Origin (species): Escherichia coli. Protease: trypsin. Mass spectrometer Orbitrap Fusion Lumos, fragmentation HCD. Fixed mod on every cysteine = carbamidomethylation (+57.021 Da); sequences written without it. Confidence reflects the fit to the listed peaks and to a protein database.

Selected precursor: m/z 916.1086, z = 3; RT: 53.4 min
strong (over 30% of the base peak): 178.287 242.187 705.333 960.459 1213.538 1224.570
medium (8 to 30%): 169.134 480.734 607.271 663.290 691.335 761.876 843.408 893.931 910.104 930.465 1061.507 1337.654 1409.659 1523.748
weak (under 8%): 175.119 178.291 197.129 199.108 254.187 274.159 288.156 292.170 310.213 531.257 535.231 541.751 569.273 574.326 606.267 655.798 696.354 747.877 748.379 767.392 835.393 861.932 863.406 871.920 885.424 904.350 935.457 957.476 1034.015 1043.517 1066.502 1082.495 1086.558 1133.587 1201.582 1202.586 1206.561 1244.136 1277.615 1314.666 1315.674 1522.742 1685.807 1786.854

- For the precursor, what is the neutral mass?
  2745.304 Da. Working: subtract the proton mass 1.00728 from the m/z, then multiply by 3.

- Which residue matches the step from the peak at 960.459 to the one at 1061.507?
  Subtraction gives 101.048, which matches the residue mass of threonine (T) (101.048).

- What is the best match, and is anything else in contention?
  LVNNHLDEM(+15.99)MPVIYTPTVGAACER
Probability: 0.95

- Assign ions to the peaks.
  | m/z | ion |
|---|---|
| 169.134 | internal PV-CO |
| 175.119 | y1 |
| 197.129 | internal PV |
| 199.108 | internal TP |
| 310.213 | internal PVI |
| 480.734 | y9^2 |
| 531.257 | y10^2 |
| 535.231 | y4 |
| 541.751 | b9^2 |
| 574.326 | internal PVIYT |
| 606.267 | y5 |
| 607.271 | b10^2 |
| 655.798 | b11^2 |
| 663.290 | y6 |
| 705.333 | b12^2 |
| 761.876 | b13^2 |
| 767.392 | y14^2 |
| 843.408 | b14^2 |
| 863.406 | y8 |
| 885.424 | b15-NH3^2 |
| 893.931 | b15^2 |
| 910.104 | parent-H2O^3 |
| 935.457 | b8 |
| 960.459 | y9 |
| 1061.507 | y10 |
| 1082.495 | b9 |
| 1206.561 | y11-H2O |
| 1213.538 | b10 |
| 1224.570 | y11 |
| 1337.654 | y12 |
| 1409.659 | b12 |
| 1522.742 | b13 |
| 1523.748 | b13 isotope |
| 1685.807 | b14 |
| 1786.854 | b15 |

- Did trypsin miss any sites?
  None were missed.

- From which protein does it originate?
  NAD-dependent malic enzyme (maeA, Q8XAS9), residues 91 to 114.

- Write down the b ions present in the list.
  b8, b9, b10, b11, b12, b13, b14 and b15.

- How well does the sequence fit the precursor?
  Referenced to the computed m/z of 916.1048, the error is +4.2 ppm.